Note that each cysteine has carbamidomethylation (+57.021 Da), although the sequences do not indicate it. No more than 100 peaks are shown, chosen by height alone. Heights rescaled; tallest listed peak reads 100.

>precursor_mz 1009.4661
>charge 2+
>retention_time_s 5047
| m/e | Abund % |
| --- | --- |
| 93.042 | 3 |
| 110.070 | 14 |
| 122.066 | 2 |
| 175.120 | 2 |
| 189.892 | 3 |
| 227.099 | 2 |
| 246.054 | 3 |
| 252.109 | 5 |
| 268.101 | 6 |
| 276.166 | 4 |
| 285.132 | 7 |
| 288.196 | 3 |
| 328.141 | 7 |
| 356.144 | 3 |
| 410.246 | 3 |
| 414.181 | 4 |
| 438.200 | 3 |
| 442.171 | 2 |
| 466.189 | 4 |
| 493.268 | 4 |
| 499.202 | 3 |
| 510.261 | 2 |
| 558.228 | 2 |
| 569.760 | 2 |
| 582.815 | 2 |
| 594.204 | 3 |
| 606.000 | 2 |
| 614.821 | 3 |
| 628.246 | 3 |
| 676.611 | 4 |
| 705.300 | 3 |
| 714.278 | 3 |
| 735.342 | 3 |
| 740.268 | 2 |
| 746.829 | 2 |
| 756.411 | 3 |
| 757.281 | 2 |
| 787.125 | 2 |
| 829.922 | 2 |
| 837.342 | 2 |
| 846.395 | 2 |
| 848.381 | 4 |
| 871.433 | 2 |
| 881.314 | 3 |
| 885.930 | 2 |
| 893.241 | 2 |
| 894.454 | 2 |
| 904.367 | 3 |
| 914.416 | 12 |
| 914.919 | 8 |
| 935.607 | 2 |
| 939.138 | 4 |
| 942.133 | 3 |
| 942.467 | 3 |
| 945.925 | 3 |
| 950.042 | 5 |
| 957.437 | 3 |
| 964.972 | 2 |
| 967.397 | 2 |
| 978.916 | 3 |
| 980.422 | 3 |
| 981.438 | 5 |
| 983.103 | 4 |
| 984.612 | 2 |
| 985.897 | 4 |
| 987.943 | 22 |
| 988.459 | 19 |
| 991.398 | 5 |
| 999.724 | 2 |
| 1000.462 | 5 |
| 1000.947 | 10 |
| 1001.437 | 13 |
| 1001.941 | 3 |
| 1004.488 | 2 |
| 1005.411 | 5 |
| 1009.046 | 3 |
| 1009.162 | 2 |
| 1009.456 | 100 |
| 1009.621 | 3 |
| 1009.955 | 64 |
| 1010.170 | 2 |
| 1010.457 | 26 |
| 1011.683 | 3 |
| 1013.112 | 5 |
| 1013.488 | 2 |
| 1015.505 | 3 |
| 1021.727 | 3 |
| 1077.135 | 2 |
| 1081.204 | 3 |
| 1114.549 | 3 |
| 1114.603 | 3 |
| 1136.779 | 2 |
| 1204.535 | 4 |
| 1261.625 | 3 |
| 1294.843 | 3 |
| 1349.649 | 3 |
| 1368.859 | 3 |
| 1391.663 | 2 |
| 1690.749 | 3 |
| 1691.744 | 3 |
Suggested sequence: (+43.01)-FHNGEEFTAADFVATYR - 0.85
Modifications: carbamylation on the N-terminus; Chemical formula: C91H124N24O29; Precursor error: +10.4 ppm; Protein's organism: Haloferax mediterranei; Neutral mass: 2016.918 Da; Stretches of unproven order: N3-G4, A14-Y16
Fragment matches: 175.120 -> y1+, 510.261 -> y4+, 756.411 -> y6+, 871.433 -> y7+, 942.467 -> y8+, 1013.488 -> y9+, 1114.549 -> y10+, 1261.625 -> y11+, 1690.749 -> y15+, 914.416 -> y16++, 328.141 -> b2+, 499.202 -> b4+, 628.246 -> b5+, 757.281 -> b6+, 904.367 -> b7+, 1005.411 -> b8+, 705.300 -> b12++, 740.268 -> b6-NH3+, 414.181 -> a3+, 1000.462 -> p-H2O++, 1000.947 -> p-NH3++, 1009.456 -> p++, 110.070 -> H immonium, 914.919 -> y16++ 13C, 1009.955 -> p++ 13C, 1010.457 -> p++ 13C2, 1691.744 -> y15+ 13C

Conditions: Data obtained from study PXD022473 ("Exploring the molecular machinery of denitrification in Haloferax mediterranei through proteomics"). The sample was sourced from Haloferax mediterranei ATCC 33500. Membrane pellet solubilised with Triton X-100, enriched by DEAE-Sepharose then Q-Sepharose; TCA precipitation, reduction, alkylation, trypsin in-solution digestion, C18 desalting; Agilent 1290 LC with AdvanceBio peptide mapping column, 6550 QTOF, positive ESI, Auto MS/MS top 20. The sample: strain: R-4 (ATCC 33500); material: membrane fraction (detergent micelles); genotype: wild type; treatment: anaerobic with 50 mM nitrate (denitrifying); time: 6 days anaerobic incubation; medium: 20% salt water with 0.5% yeast extract; extract: Triton X-100 solubilised membrane proteins; method: reversed-phase peptide LC, positive ESI QTOF, Auto MS/MS. Enzyme used for proteolysis: trypsin. Tandem mass spectra were obtained by CID.